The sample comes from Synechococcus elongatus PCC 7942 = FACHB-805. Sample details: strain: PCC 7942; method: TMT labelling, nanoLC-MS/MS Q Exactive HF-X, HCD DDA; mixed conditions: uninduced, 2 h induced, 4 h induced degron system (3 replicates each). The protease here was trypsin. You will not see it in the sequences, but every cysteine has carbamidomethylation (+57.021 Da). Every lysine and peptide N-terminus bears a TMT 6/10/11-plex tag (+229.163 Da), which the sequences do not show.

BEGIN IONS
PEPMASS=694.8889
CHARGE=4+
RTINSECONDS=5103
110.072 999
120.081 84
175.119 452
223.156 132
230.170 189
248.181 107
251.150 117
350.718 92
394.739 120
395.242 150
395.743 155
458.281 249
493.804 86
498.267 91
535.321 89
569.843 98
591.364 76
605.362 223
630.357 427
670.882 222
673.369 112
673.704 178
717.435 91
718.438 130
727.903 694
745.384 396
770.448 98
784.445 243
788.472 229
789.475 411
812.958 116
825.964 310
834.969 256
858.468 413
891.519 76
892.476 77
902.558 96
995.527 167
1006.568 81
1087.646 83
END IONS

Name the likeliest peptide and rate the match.
#1 LDSRPVLQAMNLTLHLDGAVLDR - 99%

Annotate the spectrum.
[(110.072, "immonium H"), (727.903, "b11++"), (175.119, "y1"), (630.357, "y6"), (858.468, "y8"), (745.384, "y7"), (825.964, "b13-H2O++"), (834.969, "b13++"), (458.281, "b2"), (784.445, "b12++"), (605.362, "b9++"), (670.882, "b10++"), (230.170, "cleaved tag"), (995.527, "y9"), (223.156, "int(LH-CO)"), (251.150, "int(LH)"), (569.843, "b8++"), (498.267, "y9++"), (891.519, "b14++")]

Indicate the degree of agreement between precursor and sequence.
Since the calculated m/z is 694.8890, the error works out to -0.1 ppm.

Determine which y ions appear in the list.
y1, y6, y7, y8 and y9.